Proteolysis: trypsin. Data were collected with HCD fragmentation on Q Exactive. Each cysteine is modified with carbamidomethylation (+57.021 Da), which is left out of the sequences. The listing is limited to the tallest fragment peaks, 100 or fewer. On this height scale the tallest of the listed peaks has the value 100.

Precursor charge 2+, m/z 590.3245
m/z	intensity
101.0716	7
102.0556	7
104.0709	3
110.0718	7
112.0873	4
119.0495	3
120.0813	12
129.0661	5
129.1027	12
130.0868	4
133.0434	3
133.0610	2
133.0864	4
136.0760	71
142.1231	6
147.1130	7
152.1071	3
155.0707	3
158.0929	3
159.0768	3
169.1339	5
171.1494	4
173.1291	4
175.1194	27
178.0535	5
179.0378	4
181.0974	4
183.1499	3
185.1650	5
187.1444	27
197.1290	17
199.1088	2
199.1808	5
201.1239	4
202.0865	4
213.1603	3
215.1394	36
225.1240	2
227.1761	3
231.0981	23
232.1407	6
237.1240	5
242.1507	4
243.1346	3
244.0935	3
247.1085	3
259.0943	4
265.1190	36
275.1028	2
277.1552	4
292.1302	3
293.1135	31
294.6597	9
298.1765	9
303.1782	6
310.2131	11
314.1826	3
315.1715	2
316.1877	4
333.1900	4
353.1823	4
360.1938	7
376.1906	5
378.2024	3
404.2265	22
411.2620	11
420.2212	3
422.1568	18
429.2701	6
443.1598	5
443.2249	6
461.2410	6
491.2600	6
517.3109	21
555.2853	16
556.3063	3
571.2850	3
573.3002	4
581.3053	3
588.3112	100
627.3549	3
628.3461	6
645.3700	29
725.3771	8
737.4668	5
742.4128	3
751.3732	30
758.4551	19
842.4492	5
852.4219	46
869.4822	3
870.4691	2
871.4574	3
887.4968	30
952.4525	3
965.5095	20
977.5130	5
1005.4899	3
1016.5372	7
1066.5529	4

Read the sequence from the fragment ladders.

The neutral mass calculated from the precursor m/z 590.3245 and charge 2+ is 1178.634 Da.

From a start of water plus a proton (19.018), the y ions read from the C-terminal end:
y1 175.1194: +156.1016 = R
y2 232.1407: +57.0213 = G
y3 333.1900: +101.0493 = T
y4 420.2212: +87.0312 = S
y5 491.2600: +71.0388 = A
y6 588.3112: +97.0512 = P
y7 751.3732: +163.0620 = Y
y8 852.4219: +101.0487 = T
y9 965.5095: +113.0876 = L/I
y10 1066.5529: +101.0434 = T
Gap between the last y ion and the whole peptide (MH+): 113.09 = L/I

b series from the N-terminal end, starting value H+ (1.007):
b2 215.1394: +214.1321 = a gap consistent with L/I + T
b4 429.2701: +214.1307 = a gap consistent with L/I + T

The spectrum matches LTITYPASTGR, whose calculated mass is 1178.630 Da. These steps cannot tell L from I.

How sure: 99%
Peak labels: y6 (588.3112); immonium Y (136.0760); y8 (852.4219); TY internal (265.1190); b2 (215.1394); y7 (751.3732); a2 (187.1444); y1 (175.1194); y9 (965.5095); b2-H2O (197.1290); b4-H2O (411.2620); b3-H2O (310.2131); y6++ (294.6597); TIT-H2O internal (298.1765); ITY-H2O internal (360.1938); b4 (429.2701); y5 (491.2600); y2 (232.1407); y7++ (376.1906); y5-H2O++ (237.1240); y10 (1066.5529); immonium R-NH3 (112.0873); y3 (333.1900); TIT internal (316.1877); y6-NH3 (571.2850); AS internal (159.0768); ITY internal (378.2024); TY-H2O internal (247.1085); y1-NH3 (158.0929); y4 (420.2212); b7-H2O (742.4128)
Probable co-eluting peptide: YEELQITAGR, 2+, precursor 590.31. Ions: b2 (293.1135); y3 (303.1782); y4 (404.2265); b3 (422.1568); y5 (517.3109); y6 (645.3700); y7 (758.4551); y8 (887.4968); b9 (1005.4899); y9 (1016.5372)